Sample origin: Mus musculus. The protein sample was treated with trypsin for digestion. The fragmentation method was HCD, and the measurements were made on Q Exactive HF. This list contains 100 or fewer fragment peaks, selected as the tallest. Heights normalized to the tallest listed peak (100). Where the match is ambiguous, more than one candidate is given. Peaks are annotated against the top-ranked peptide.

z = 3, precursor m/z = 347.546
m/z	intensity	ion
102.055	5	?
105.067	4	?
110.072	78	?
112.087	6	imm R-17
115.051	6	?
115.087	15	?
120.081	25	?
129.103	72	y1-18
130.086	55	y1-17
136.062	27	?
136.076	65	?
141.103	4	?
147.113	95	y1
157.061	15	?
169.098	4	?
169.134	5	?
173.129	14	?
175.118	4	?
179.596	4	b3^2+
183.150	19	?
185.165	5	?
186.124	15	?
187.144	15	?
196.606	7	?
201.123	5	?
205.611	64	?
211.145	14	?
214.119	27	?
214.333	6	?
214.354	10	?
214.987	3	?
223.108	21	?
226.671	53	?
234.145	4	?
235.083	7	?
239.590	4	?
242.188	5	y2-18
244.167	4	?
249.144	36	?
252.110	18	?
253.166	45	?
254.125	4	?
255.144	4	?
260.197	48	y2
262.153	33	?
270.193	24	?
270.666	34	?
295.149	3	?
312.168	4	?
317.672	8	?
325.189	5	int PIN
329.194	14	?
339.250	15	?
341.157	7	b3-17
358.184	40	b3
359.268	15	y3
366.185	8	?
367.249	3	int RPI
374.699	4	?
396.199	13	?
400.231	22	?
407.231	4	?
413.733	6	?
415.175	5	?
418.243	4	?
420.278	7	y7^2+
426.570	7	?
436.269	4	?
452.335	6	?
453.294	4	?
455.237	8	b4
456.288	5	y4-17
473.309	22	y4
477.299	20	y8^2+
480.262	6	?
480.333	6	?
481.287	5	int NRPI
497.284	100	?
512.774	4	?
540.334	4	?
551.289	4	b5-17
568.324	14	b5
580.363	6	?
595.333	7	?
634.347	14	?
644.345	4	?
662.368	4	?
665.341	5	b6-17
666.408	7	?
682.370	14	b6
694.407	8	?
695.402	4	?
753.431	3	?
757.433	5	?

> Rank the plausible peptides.
SNRPINVIK (high)